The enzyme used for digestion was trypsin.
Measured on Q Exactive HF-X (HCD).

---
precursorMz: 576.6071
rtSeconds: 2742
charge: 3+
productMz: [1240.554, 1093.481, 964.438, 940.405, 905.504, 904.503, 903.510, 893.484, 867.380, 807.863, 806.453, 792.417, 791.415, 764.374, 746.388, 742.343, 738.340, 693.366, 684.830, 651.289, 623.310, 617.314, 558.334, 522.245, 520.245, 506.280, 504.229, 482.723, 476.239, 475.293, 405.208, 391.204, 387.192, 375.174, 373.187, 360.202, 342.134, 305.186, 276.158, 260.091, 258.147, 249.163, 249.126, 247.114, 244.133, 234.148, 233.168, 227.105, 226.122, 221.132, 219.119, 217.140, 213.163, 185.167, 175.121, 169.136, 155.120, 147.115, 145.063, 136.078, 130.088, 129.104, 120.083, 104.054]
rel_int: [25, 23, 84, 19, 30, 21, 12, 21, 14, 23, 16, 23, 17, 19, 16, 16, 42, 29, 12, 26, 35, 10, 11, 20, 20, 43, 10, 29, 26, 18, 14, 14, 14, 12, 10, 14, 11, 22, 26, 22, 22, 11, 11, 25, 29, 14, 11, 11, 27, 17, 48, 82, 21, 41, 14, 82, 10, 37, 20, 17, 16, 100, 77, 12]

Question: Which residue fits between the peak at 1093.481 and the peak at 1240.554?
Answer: That is a gap of 147.073, so it matches phenylalanine (F) (residue mass 147.068).

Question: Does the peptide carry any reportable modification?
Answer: No, none to report.

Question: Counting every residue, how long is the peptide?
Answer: It contains 14 residues.

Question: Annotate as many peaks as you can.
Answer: {"147.115": "y1", "276.158": "y2", "476.239": "y4", "623.310": "y5", "738.340": "y6", "867.380": "y7", "964.438": "y8", "482.723": "y8++", "1093.481": "y9", "1240.554": "y10", "684.830": "y11++", "742.343": "y12++", "807.863": "y13++", "764.374": "b6", "129.104": "y1-H2O", "130.088": "y1-NH3", "258.147": "y2-H2O", "387.192": "y3-H2O", "617.314": "b5-H2O", "217.140": "a2", "342.134": "int PED", "375.174": "int MDK", "391.204": "int DKF", "520.245": "int DKFE", "522.245": "int MDKF", "104.054": "immonium M", "120.083": "immonium F"}

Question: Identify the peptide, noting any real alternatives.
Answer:
  IMDKFEPEDFAEEK, probability 99%
Looks chimeric with: M[Oxidation]VLGLDPAYR, charge 2, m/z 575.81; its peaks: y1 175.121, b2 247.114, b3 360.202, y4 506.280, y7 791.415, y8 904.503